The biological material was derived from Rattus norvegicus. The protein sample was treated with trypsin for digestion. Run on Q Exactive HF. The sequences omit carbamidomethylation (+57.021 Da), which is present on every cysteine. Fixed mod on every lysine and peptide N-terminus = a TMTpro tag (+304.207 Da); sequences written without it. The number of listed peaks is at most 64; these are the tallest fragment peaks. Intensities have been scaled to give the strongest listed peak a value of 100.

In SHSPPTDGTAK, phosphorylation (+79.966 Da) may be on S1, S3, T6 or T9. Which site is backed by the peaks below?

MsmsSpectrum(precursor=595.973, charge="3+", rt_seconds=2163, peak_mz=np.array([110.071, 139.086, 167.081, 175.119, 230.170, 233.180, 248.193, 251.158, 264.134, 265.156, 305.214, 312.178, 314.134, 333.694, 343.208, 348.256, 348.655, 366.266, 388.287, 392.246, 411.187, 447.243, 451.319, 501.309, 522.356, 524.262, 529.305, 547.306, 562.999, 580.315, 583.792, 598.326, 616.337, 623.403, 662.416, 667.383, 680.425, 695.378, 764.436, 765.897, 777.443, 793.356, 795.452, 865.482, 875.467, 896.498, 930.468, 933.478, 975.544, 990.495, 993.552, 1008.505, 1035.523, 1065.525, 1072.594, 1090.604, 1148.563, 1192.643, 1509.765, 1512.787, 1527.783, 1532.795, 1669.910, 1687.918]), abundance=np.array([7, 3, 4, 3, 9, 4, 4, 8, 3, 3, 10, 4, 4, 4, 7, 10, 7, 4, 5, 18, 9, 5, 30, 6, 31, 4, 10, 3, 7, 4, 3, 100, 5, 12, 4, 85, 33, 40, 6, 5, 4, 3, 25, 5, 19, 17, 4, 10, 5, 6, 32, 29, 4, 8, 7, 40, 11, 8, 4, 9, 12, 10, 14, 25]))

Checked against b2^2 at 265.156, b1 at 392.246 and b2 at 529.305: S3 fits, no fit for S1. With the modification on S3 there is a fit to y6 at 896.498, y7 at 993.552 and y8 at 1090.604; with it on T6 there is not. There is a fit between y4 at 680.425, y7 at 993.552 and y8 at 1090.604 and S3, and none between y4 at 680.425, y7 at 993.552 and y8 at 1090.604 and T9. It is on S3, making the peptide SHS(+79.97)PPTDGTAK.

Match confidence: 99%
Fragment assignments:
- 110.071: imm(H)
- 265.156: b2^2
- 305.214: intact tag
- 314.134: int. PTD
- 348.655: b3^2
- 392.246: b1
- 411.187: int. PPTD
- 447.243: b6-98^2
- 451.319: y1
- 501.309: a2
- 522.356: y2
- 529.305: b2
- 580.315: y9-98^2
- 583.792: b9-98^2
- 598.326: b3-98
- 623.403: y3
- 662.416: y4-18
- 680.425: y4
- 695.378: b4-98
- 777.443: y5-18
- 793.356: b4
- 795.452: y5
- 896.498: y6
- 975.544: y7-18
- 993.552: y7
- 1008.505: b7-98
- 1065.525: b8-98
- 1072.594: y8-18
- 1090.604: y8